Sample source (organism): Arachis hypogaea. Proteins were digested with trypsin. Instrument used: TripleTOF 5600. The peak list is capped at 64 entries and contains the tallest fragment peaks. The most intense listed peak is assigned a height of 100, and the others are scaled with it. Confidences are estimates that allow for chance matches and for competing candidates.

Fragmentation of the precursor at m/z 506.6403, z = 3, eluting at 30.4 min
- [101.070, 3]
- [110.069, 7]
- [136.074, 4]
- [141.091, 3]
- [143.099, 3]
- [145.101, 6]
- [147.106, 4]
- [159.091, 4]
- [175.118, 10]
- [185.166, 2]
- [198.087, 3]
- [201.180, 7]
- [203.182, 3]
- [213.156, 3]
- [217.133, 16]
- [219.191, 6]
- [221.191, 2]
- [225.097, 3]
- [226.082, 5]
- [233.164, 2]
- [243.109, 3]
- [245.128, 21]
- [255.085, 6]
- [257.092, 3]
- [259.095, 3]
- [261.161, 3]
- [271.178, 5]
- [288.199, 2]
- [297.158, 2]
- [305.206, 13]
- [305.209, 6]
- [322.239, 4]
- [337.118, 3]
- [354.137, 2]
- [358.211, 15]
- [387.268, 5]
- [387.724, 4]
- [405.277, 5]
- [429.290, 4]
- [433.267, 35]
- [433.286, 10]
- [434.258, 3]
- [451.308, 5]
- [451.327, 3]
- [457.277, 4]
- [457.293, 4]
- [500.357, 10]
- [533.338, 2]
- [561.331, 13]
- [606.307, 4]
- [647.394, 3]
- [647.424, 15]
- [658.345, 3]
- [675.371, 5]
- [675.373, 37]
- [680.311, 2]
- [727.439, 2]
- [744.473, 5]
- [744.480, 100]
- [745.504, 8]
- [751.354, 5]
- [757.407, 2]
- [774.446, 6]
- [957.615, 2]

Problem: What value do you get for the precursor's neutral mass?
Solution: 1516.899 Da, calculated as (m/z − 1.00728) × 3.

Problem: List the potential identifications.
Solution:
1. [iTRAQ8plex]-QQNVPFIVIR [99%]

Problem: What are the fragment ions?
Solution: {"101.070": "imm. Q", "175.118": "y1", "271.178": "y2-NH3", "288.199": "y2", "358.211": "int. PFI", "387.268": "y3", "405.277": "a1", "433.267": "b1", "457.277": "int. VPFI", "500.357": "y4", "533.338": "a2", "561.331": "b2", "647.424": "y5", "658.345": "b3-NH3", "675.373": "b3", "727.439": "y6-NH3", "744.473": "y6", "757.407": "b4-NH3", "774.446": "b4"}